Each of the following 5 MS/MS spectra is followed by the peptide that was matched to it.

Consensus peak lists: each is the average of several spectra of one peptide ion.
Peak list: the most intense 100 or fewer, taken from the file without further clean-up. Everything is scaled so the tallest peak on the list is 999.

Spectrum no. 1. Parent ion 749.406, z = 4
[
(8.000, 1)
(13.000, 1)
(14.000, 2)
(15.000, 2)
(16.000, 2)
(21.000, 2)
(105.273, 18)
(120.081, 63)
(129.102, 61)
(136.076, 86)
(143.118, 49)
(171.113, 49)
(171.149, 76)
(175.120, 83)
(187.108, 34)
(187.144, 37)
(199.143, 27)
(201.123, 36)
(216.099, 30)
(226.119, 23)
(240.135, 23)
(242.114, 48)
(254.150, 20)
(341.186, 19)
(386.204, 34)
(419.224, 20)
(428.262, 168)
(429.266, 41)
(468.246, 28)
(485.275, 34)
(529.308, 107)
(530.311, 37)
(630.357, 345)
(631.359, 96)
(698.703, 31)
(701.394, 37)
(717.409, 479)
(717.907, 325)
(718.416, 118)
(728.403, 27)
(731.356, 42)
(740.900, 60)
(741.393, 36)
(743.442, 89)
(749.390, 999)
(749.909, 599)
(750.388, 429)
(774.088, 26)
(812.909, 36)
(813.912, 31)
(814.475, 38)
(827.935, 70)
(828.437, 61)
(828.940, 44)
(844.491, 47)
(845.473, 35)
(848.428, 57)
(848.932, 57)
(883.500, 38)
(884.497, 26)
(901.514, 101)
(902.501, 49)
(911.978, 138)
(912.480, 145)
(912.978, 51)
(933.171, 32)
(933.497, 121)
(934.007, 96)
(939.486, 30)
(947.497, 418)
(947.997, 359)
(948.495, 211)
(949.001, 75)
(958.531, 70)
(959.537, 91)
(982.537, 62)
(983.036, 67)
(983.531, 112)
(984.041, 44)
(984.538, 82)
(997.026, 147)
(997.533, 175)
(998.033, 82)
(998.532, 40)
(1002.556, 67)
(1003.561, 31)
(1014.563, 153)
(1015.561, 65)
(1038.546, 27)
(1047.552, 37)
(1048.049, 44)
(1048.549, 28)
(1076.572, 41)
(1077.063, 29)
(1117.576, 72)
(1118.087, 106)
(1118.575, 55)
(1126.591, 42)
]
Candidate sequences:
- VVPNDREITMRELTPAAVTGTLTTPVGR [fairly high]
Chemical formula: C128H220N38O42S
Calculated mass: 2993.5968 Da
Backbone bonds with an ion: 13 of 27
Taxon: Escherichia coli
Order not fixed by the main ion series: P3-R6, E7-T14, P15-A16, P25-G27
Annotated peaks: 947.497 b17^2, 947.997 b17^2 isotope, 630.357 y6, 948.495 b17^2 2nd isotope, 997.533 b18^2 isotope, 428.262 y4, 997.026 b18^2, 912.480 b16^2 isotope, 911.978 b16^2, 529.308 y5, 1118.087 b21-H2O^2 isotope, 901.514 y9, 631.359 y6 isotope, 743.442 y7, 175.120 y1, 998.033 b18^2 2nd isotope, 171.149 a2, 949.001 b17^2 3rd isotope, 1117.576 b21-H2O^2, 827.935 b14^2, 1002.556 y10, 828.437 b14^2 isotope, 1118.575 b21-H2O^2 2nd isotope, 912.978 b16^2 2nd isotope, 143.118 internal-AV-CO, 171.113 internal-AV, 844.491 y8, 1048.049 b19^2 isotope, 828.940 b14^2 2nd isotope, 1126.591 b21^2, 429.266 y4 isotope, 998.532 b18^2 3rd isotope, 883.500 y9-H2O, 530.311 y5 isotope, 1047.552 b19^2, 201.123 internal-VT, 1003.561 y10 isotope, 698.703 b19^3, 1048.549 b19^2 2nd isotope, 1038.546 b19-H2O^2, 199.143 b2, 884.497 y9-H2O isotope, 240.135 internal-PAA, 254.150 internal-PVG, 341.186 b6^2

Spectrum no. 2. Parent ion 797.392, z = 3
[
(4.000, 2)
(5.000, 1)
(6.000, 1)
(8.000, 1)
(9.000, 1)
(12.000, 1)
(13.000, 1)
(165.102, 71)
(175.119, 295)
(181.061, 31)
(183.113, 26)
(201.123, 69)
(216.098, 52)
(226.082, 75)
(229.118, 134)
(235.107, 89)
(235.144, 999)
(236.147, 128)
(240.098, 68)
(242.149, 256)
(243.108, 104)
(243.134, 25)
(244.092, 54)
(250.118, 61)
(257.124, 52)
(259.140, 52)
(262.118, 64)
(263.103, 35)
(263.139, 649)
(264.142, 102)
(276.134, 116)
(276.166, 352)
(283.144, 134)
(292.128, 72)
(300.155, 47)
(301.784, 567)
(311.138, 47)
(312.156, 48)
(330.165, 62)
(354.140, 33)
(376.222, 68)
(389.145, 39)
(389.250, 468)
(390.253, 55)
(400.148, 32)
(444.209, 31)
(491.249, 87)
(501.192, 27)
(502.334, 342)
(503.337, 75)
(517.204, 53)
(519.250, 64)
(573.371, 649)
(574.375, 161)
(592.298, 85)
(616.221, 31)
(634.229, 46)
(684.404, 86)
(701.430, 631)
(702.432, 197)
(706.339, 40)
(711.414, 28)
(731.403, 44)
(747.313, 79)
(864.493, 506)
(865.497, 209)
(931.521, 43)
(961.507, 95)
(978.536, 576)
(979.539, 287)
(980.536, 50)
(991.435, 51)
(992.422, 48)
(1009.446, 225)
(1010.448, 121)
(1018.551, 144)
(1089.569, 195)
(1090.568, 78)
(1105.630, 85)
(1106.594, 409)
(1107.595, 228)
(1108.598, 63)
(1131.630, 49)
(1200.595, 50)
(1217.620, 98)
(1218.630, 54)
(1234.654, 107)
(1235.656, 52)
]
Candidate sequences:
- YVLDTNSTDFQQNYQALLTR [high]
Chemical formula: C105H160N28O36
Calculated mass: 2389.1550 Da
Backbone bonds with an ion: 16 of 19
Taxon: Escherichia coli
Order not fixed by the main ion series: Y1-V2, S7-D9
Annotated peaks: 235.144 a2, 573.371 y5, 263.139 b2, 701.430 y6, 978.536 y8, 864.493 y7, 389.250 y3, 1106.594 y9, 276.166 y2, 502.334 y4, 175.119 y1, 979.539 y8 isotope, 1107.595 y9 isotope, 1009.446 b9, 865.497 y7 isotope, 702.432 y6 isotope, 1089.569 y9-NH3, 574.375 y5 isotope, 229.118 internal-LD, 236.147 a2 isotope, 1010.448 b9 isotope, 276.134 internal-FQ, 1234.654 y10, 243.108 internal-QN, 264.142 b2 isotope, 1217.620 y10-NH3, 961.507 y8-NH3, 235.107 internal-DF-CO, 491.249 b4, 684.404 y6-NH3, 592.298 b5, 1090.568 y9-NH3 isotope, 503.337 y4 isotope, 292.128 internal-YQ, 201.123 internal-LD-CO, 376.222 b3, 1108.598 y9 2nd isotope, 330.165 internal-LDT, 390.253 y3 isotope, 1218.630 y10-NH3 isotope, 259.140 y2-NH3, 1235.656 y10 isotope, 216.098 internal-TN, 257.124 internal-QQ, 991.435 b9-H2O, 980.536 y8 2nd isotope, 312.156 internal-LDT-H2O, 992.422 b9-NH3, 706.339 b6, 263.103 internal-DF, 444.209 internal-LDTN

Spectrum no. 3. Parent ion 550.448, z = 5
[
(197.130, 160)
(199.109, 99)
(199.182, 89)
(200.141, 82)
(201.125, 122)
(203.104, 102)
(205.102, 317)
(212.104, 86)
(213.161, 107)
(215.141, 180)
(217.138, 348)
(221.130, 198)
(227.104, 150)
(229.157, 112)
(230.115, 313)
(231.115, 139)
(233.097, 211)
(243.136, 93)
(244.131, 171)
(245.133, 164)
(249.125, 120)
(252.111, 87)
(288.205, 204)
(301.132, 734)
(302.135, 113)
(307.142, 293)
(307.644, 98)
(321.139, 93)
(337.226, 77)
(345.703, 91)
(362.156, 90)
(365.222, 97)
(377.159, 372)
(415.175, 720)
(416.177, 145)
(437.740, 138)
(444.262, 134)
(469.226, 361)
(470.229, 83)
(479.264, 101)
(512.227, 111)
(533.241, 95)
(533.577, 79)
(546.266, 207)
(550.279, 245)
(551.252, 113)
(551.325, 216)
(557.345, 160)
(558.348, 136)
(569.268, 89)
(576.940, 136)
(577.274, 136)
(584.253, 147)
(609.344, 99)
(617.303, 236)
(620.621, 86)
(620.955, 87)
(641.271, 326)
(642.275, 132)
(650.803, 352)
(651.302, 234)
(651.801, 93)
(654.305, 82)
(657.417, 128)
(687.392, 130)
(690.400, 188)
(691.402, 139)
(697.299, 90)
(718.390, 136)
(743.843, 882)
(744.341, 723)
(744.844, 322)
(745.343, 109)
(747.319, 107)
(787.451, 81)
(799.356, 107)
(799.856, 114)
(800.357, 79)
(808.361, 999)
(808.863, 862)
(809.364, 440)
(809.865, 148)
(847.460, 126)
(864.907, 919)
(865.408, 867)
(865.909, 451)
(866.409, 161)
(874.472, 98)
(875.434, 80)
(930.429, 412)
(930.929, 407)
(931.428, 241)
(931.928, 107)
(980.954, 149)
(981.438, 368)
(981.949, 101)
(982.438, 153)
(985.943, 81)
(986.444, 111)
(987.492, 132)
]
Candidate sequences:
- YHNPEFTMLEWYRPHYDMYR [high]
Chemical formula: C128H170N32O33S2
Calculated mass: 2747.2049 Da
Backbone bonds with an ion: 15 of 19
Taxon: Escherichia coli
Order not fixed by the main ion series: Y1-H2, P14-H15, M18-R20
Annotated peaks: 808.361 y11^2, 864.907 y12^2, 743.843 y10^2, 865.408 y12^2 isotope, 808.863 y11^2 isotope, 301.132 b2, 744.341 y10^2 isotope, 415.175 b3, 865.909 y12^2 2nd isotope, 809.364 y11^2 2nd isotope, 930.429 y13^2, 930.929 y13^2 isotope, 981.438 y7, 469.226 y3, 650.803 y9^2, 217.138 internal-ML-CO, 641.271 b5, 744.844 y10^2 2nd isotope, 205.102 internal-TM-CO, 931.428 y13^2 2nd isotope, 651.302 y9^2 isotope, 233.097 internal-TM, 221.130 internal-FT-CO, 215.141 internal-LE-CO, 245.133 internal-ML, 866.409 y12^2 3rd isotope, 982.438 y7 isotope, 227.104 internal-PE, 980.954 y14^2, 809.865 y11^2 3rd isotope, 584.253 y4, 416.177 b3 isotope, 231.115 internal-FT-H2O, 577.274 y12^3 isotope, 576.940 y12^3, 642.275 b5 isotope, 249.125 internal-FT, 799.856 y11-H2O^2 isotope, 302.135 b2 isotope, 512.227 b4, 745.343 y10^2 3rd isotope, 799.356 y11-H2O^2, 747.319 y5, 931.928 y13^2 3rd isotope, 199.109 internal-PE-CO, 321.139 b5^2, 651.801 y9^2 2nd isotope, 243.136 internal-LE, 569.268 y8^2, 252.111 internal-HN, 620.955 y13^3 isotope, 620.621 y13^3, 212.104 internal-NP, 470.229 y3 isotope, 654.305 y14^3, 800.357 y11-H2O^2 2nd isotope

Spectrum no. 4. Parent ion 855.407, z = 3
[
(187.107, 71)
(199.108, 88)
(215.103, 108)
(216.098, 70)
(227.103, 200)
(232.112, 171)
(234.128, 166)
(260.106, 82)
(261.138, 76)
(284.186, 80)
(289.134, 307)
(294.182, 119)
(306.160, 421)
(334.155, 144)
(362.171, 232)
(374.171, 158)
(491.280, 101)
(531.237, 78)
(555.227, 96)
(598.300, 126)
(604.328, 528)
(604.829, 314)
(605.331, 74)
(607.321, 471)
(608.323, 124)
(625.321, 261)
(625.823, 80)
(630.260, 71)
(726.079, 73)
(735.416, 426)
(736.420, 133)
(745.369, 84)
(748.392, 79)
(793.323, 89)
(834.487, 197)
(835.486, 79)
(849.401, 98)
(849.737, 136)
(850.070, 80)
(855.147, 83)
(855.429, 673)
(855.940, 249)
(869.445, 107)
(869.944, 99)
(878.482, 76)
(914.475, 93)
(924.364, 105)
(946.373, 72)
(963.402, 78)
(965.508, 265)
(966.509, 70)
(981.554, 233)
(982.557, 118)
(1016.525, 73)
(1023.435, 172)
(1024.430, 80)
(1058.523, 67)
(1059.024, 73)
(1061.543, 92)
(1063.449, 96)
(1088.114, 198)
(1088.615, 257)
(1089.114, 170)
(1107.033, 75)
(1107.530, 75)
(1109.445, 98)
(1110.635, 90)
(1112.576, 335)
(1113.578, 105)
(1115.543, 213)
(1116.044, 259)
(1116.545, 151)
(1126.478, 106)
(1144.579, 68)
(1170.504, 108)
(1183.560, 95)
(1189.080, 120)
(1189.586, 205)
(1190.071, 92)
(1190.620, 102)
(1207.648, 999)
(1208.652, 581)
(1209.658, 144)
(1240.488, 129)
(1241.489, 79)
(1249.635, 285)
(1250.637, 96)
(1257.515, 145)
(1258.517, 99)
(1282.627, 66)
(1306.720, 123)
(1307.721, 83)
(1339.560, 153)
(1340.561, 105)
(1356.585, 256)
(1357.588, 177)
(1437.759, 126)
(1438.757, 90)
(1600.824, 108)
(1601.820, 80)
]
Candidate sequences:
- WFNTN[Deamidated]YHYMVPEFVKGQQFK [fairly high]
- WFN[Deamidated]TNYHYMVPEFVKGQQFK [very low]
Localization is not certain.
Chemical formula: C123H166N28O31S
Calculated mass: 2563.1995 Da
Backbone bonds with an ion: 11 of 19
Taxon: Escherichia coli
Order not fixed by the main ion series: W1-F2, N3-Y6, P11-E12, G16-Q18, F19-K20
Annotated peaks, assuming the first: 1207.648 y10, 1208.652 y10 isotope, 604.328 y10^2, 607.321 y5, 735.416 y6, 306.160 a2, 604.829 y10^2 isotope, 981.554 y8, 227.103 internal-PE, 834.487 y7, 374.171 internal-PEF, 1339.560 b10-H2O, 1209.658 y10 2nd isotope, 334.155 b2, 849.737 precursor-H2O^3 isotope, 736.420 y6 isotope, 1240.488 b9-H2O, 1437.759 y12, 608.323 y5 isotope, 1306.720 y11, 294.182 y2, 982.557 y8 isotope, 1600.824 y13, 869.445 y14^2, 1340.561 b10-H2O isotope, 1190.620 y10-NH3, 491.280 y8^2, 869.944 y14^2 isotope, 849.401 precursor-H2O^3, 1109.445 b8-H2O, 555.227 b8-H2O^2, 1438.757 y12 isotope, 199.108 internal-PE-CO, 1307.721 y11 isotope, 1601.820 y13 isotope, 850.070 precursor-H2O^3 2nd isotope, 835.486 y7 isotope, 1241.489 b9-H2O isotope, 531.237 b4-H2O, 1107.530 y18-H2O^2 isotope, 1107.033 y18-H2O^2, 605.331 y10^2 2nd isotope, 216.098 internal-NT

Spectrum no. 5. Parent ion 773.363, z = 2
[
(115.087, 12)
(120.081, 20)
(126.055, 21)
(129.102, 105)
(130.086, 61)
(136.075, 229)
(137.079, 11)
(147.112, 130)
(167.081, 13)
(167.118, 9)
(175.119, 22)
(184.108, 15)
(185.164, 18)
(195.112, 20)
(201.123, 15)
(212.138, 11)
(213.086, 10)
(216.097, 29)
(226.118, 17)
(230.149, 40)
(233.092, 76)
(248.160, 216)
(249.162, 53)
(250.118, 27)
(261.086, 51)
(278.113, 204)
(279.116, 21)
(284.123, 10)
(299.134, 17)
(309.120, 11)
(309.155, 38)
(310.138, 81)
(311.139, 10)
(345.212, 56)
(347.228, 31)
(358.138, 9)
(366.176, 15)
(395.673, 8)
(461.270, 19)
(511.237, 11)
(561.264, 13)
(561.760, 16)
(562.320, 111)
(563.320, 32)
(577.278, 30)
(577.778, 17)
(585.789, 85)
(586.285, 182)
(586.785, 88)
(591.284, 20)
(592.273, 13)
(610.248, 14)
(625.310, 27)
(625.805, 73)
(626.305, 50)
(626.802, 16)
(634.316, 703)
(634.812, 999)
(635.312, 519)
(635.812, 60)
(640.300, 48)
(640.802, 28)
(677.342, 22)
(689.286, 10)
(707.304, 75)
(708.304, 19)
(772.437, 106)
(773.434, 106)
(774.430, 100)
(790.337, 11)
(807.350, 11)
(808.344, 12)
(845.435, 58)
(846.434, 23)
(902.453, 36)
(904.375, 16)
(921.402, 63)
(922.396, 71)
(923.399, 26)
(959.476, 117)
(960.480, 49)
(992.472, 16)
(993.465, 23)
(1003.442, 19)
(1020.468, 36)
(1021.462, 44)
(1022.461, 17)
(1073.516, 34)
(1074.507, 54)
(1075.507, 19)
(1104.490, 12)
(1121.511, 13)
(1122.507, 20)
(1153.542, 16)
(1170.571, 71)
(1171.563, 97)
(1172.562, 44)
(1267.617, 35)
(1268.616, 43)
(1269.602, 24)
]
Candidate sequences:
- YNPPN[Deamidated]GGPADTNVTK [high]
Chemical formula: C66H100N18O25
Calculated mass: 1544.7107 Da
Backbone bonds with an ion: 12 of 14
Taxon: Escherichia coli
Order not fixed by the main ion series: Y1-N2, P8-A9
Annotated peaks: 634.812 y13^2, 635.312 y13^2 isotope, 136.075 immonium Y, 248.160 y2, 278.113 b2, 586.285 y12^2, 147.112 y1, 959.476 y10, 562.320 y5, 129.102 y1-H2O, 1171.563 y12, 586.785 y12^2 isotope, 310.138 internal-PPN[Deamidated], 625.805 y13-H2O^2, 130.086 y1-NH3, 635.812 y13^2 2nd isotope, 845.435 y8, 1074.507 y11, 249.162 y2 isotope, 261.086 b2-NH3, 626.305 y13-H2O^2 isotope, 960.480 y10 isotope, 1172.562 y12 isotope, 1268.616 y13, 230.149 y2-H2O, 309.155 internal-NPP, 902.453 y9, 563.320 y5 isotope, 347.228 y3, 577.278 y12-H2O^2, 216.097 internal-TN, 250.118 a2, 1269.602 y13 isotope, 846.434 y8 isotope, 677.342 y6, 279.116 b2 isotope, 195.112 internal-PP, 1075.507 y11 isotope, 461.270 y4, 226.118 internal-GPA, 577.778 y12-H2O^2 isotope, 626.802 y13-H2O^2 2nd isotope, 1153.542 y12-H2O, 366.176 y7-NH3^2, 201.123 internal-VT, 137.079 immonium Y isotope, 311.139 internal-PPN[Deamidated] isotope, 213.086 internal-PN[Deamidated], 284.123 internal-PAD, 167.118 internal-PP-CO, 358.138 b3-NH3

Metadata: Species of origin: Escherichia coli. Method used for fragmentation: HCD.